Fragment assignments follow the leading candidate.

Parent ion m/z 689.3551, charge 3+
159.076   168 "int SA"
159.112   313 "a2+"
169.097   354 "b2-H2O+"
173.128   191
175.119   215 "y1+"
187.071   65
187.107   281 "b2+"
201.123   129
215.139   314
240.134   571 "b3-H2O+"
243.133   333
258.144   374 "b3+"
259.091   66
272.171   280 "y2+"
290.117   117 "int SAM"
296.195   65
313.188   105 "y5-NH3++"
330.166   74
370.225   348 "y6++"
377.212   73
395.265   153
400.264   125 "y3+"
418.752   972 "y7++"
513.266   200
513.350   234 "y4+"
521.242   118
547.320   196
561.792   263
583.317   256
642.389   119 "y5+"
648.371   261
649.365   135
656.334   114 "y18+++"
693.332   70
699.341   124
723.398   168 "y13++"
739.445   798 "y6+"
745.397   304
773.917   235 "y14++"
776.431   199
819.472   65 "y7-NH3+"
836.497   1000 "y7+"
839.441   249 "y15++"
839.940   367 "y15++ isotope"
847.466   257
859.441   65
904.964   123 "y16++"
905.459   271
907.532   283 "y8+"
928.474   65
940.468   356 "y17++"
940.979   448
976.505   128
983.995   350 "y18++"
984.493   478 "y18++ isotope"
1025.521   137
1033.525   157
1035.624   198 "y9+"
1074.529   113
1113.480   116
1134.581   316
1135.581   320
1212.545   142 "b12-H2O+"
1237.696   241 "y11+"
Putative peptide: VSAMMTAHSDKAPPELKPR 0.99
PTMs: none
Error: -0.7 ppm
Backbone bonds with an ion: 16 of 18
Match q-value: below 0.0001
From protein: Iron-sulfur cluster carrier protein (SPO1803, Q5LSG5)
Organism: Ruegeria pomeroyi
Precursor neutral mass: 2065.043 Da
Stretches of unproven order: A7-H8, S9-D10
Probable second peptide in the scan: LETGEAQTGLTTR (2+, m/z 688.85): b2+ 243.133; y3+ 377.212; y5+ 547.320; y6+ 648.371; y8+ 847.466; y9+ 976.505; y10+ 1033.525

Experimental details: Species in the dataset: Alteromonas macleodii and Ruegeria pomeroyi DSS-3. Experimental condition: strain: DSS-3; material: cells; medium: acetate. The protease used was trypsin. The instrument used was Orbitrap Fusion.